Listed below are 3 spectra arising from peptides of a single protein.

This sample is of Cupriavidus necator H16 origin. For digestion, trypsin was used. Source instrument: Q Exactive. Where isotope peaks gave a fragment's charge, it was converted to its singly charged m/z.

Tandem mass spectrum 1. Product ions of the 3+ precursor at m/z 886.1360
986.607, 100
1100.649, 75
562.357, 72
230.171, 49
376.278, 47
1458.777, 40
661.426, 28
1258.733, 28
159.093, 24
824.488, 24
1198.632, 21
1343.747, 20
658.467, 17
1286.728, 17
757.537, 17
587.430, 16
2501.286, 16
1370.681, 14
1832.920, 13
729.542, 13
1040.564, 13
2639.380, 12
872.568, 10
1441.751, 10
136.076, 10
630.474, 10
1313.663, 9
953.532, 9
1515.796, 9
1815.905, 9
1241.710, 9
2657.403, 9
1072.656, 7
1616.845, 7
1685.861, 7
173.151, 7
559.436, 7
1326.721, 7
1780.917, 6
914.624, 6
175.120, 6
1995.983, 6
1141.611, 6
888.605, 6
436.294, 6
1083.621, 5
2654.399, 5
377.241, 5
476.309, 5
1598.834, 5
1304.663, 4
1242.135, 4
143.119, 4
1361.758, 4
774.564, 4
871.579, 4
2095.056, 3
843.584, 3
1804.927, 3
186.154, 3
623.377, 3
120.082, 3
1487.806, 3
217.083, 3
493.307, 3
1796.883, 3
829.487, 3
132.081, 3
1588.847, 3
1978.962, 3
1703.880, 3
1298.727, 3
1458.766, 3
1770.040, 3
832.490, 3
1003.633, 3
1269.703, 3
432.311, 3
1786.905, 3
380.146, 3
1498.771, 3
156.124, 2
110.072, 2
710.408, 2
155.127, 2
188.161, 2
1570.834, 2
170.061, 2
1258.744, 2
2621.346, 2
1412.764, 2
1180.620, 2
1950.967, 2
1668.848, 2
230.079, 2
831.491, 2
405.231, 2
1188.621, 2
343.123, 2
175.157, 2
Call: (+229.16)-K(+229.16)AVNDNWGN(+0.98)GTSEYVWK(+229.16) (0.99)
Peaks accounted for: 376.278 = y1, 562.357 = y2, 661.426 = y3, 824.488 = y4, 953.532 = y5, 1040.564 = y6, 1141.611 = y7, 1198.632 = y8, 1313.663 = y9, 1370.681 = y10, 587.430 = b1, 658.467 = b2, 757.537 = b3, 871.579 = b4, 436.294 = b4^2, 986.607 = b5, 1100.649 = b6, 1286.728 = b7, 1343.747 = b8, 1458.777 = b9, 1515.796 = b10, 1616.845 = b11, 1703.880 = b12, 1832.920 = b13, 1995.983 = b14, 2095.056 = b15, 1180.620 = y8-18, 1083.621 = b6-17, 1269.703 = b7-17, 1326.721 = b8-17, 1441.751 = b9-17, 1498.771 = b10-17, 1598.834 = b11-18, 1685.861 = b12-18, 1815.905 = b13-17, 1978.962 = b14-17, 559.436 = a1, 630.474 = a2, 729.542 = a3, 843.584 = a4, 1072.656 = a6, 1258.733 = a7, 1487.806 = a10, 1588.847 = a11, 1804.927 = a13, 217.083 = int. SE, 230.079 = int. ND, 380.146 = int. SEY, 136.076 = imm Y, 159.093 = imm W, 230.171 = tag ion

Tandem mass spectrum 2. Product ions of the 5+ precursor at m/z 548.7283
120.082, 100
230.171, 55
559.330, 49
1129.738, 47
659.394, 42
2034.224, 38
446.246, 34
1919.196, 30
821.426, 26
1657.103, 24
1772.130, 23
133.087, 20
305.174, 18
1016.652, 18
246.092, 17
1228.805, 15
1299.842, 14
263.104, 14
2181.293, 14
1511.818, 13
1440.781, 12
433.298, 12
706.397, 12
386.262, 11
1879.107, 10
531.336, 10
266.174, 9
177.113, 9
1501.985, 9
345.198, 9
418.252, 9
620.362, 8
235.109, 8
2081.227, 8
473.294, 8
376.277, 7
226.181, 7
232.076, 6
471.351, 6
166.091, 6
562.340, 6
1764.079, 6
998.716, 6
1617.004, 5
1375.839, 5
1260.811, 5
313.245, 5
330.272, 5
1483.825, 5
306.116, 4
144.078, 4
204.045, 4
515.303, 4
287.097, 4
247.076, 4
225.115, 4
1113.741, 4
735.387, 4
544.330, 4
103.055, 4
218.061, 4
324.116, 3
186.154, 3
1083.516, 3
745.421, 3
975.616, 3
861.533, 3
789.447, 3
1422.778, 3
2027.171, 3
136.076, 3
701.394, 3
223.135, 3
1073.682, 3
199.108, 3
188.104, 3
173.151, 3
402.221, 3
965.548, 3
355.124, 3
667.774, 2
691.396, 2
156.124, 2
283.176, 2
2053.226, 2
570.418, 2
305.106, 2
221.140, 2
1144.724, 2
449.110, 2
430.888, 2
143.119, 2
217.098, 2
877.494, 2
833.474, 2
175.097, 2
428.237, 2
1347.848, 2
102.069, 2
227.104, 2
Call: (+229.16)-DTLFDFDK(+229.16)AVLK(+229.16)PEGK(+229.16) (0.99)
Peaks accounted for: 376.277 = y1, 433.298 = y2, 562.340 = y3, 659.394 = y4, 1016.652 = y5, 1129.738 = y6, 1228.805 = y7, 1299.842 = y8, 1657.103 = y9, 1772.130 = y10, 1919.196 = y11, 2034.224 = y12, 2181.293 = y13, 345.198 = b1, 446.246 = b2, 559.330 = b3, 706.397 = b4, 821.426 = b5, 1083.516 = b7, 1440.781 = b8, 1511.818 = b9, 2081.227 = b12, 544.330 = y3-18, 428.237 = b2-18, 1422.778 = b8-18, 418.252 = a2, 531.336 = a3, 1483.825 = a9, 2053.226 = a12, 199.108 = int. PE-28, 227.104 = int. PE, 235.109 = int. FD-28, 263.104 = int. FD, 471.351 = int. LK(+229.16), 473.294 = int. DK(+229.16), 570.418 = int. VLK(+229.16), 620.362 = int. FDK(+229.16), 691.396 = int. FDK(+229.16)A, 735.387 = int. DFDK(+229.16), 120.082 = imm F, 230.171 = tag ion

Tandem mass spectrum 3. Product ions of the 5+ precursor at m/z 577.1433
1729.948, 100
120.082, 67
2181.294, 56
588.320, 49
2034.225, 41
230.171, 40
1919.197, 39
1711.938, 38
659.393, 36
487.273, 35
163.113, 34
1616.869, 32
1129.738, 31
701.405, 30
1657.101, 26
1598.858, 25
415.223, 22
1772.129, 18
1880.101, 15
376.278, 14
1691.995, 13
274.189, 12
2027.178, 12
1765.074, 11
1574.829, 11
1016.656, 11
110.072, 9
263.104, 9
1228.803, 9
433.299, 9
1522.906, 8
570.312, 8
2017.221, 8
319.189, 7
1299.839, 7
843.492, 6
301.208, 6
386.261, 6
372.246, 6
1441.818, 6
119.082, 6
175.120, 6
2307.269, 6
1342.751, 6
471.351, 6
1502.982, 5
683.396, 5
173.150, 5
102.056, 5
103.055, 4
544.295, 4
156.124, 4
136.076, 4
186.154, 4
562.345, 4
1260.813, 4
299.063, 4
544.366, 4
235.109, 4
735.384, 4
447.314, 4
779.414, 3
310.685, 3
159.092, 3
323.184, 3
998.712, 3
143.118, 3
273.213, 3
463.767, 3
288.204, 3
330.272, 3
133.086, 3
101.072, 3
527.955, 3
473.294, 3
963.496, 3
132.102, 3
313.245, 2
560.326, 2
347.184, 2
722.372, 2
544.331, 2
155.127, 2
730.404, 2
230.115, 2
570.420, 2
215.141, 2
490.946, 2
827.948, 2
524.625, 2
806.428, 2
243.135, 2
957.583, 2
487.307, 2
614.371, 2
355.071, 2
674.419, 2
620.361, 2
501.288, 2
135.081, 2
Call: (+229.16)-AADTLFDFDK(+229.16)AVLK(+229.16)PEGK(+229.16) (0.99)
Peaks accounted for: 376.278 = y1, 433.299 = y2, 562.345 = y3, 659.393 = y4, 1016.656 = y5, 1129.738 = y6, 1228.803 = y7, 1299.839 = y8, 1657.101 = y9, 1772.129 = y10, 1919.197 = y11, 2034.225 = y12, 2181.294 = y13, 301.208 = b1, 372.246 = b2, 487.273 = b3, 588.320 = b4, 701.405 = b5, 963.496 = b7, 544.331 = y3-18, 570.312 = b4-18, 683.396 = b5-18, 273.213 = a1, 560.326 = a4, 215.141 = int. TL, 235.109 = int. FD-28, 263.104 = int. FD, 471.351 = int. LK(+229.16), 473.294 = int. DK(+229.16), 570.420 = int. VLK(+229.16), 620.361 = int. FDK(+229.16), 102.056 = imm E, 120.082 = imm F, 230.171 = tag ion

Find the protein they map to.
OmpA family protein (H16_A0788, Q0KDI6).

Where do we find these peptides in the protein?
KAVNDNWGNGTSEYVWK (30-46), AADTLFDFDKAVLKPEGK (97-114), DTLFDFDKAVLKPEGK (99-114).

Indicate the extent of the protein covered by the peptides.
16% of the protein: 35 of 217 residues.